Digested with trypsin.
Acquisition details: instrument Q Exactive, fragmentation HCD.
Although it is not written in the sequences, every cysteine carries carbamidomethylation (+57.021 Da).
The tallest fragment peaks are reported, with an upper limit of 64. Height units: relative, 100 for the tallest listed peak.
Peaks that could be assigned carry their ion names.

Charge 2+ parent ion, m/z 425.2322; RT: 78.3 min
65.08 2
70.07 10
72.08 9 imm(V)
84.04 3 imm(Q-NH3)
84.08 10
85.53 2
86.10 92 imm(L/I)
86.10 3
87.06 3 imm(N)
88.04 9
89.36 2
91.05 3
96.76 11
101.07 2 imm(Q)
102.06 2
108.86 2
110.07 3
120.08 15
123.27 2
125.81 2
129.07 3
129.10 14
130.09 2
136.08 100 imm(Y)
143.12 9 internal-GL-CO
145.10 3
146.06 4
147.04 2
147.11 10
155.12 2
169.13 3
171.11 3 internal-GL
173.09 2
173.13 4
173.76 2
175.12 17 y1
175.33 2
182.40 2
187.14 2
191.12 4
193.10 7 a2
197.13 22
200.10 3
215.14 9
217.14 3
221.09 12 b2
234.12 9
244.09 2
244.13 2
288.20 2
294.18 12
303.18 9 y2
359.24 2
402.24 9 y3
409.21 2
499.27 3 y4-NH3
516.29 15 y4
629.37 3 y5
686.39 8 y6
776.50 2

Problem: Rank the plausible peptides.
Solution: YGLNVQR
Confidence in the match: confident, 99%

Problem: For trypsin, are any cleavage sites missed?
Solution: Missed sites: 0.

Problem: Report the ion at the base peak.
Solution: m/z 136.08 = imm(Y); the immonium ion of tyrosine.